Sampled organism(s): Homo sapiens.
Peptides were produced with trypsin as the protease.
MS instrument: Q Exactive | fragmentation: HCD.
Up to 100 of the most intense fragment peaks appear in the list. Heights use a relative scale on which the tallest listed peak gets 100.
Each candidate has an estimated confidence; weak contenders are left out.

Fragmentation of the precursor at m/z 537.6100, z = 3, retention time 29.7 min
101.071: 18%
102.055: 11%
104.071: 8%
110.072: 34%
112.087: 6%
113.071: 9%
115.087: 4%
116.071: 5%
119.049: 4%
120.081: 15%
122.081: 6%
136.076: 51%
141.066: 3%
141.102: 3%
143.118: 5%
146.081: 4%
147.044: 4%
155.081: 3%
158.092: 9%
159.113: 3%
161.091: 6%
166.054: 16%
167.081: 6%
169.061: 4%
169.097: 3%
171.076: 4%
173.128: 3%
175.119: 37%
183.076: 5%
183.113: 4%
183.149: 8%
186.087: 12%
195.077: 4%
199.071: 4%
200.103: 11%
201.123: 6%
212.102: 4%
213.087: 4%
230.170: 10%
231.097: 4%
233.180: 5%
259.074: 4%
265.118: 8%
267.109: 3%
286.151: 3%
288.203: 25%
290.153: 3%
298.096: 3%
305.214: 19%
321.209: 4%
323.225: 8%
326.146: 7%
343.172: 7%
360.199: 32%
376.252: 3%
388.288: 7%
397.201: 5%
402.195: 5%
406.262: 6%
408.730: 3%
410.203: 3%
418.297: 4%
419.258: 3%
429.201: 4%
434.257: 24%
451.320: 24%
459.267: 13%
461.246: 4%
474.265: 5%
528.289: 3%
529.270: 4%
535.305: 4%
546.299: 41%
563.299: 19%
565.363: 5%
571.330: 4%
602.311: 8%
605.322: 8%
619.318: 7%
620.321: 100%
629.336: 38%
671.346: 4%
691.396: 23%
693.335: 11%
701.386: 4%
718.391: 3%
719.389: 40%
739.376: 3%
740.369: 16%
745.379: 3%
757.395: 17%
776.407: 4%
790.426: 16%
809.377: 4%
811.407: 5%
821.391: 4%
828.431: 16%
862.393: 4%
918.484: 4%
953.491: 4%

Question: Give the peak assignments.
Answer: 175.119 [y1 +R], 360.199 [y3 +GQ], 459.267 [y4 +V], 546.299 [y5 +S], 693.335 [y6 +M[Oxidation]], 821.391 [y7 +Q], 434.257 [b1 +[TMTpro]-E], 563.299 [b2 +E], 620.321 [b3 +G], 719.389 [b4 +V], 790.426 [b5 +A], 918.484 [b6 +Q], 158.092 [y1-NH3], 286.151 [y2-NH3], 343.172 [y3-NH3], 528.289 [y5-H2O], 529.270 [y5-NH3], 629.336 [y6-CH4SO], 757.395 [y7-CH4SO], 402.195 [y7-H2O++], 828.431 [y8-CH4SO], 602.311 [b3-H2O], 406.262 [a1], 535.305 [a2], 691.396 [a4], 101.071 [imm Q], 102.055 [imm E], 112.087 [imm R-NH3], 305.214 [whole tag]

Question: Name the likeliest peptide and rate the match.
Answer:
  [TMTpro]-EEGVAQM[Oxidation]SVGQR (99%)

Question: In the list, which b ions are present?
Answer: b1, b2, b3, b4, b5 and b6.

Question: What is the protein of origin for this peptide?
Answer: Peptidyl-prolyl cis-trans isomerase FKBP1A (FKBP1A, P62942), residues 61 to 72.

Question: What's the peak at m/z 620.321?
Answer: The peak at m/z 620.321 belongs to b3, i.e. the first 3 residues (EEG), charge 1+.

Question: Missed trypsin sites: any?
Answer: No missed cleavages.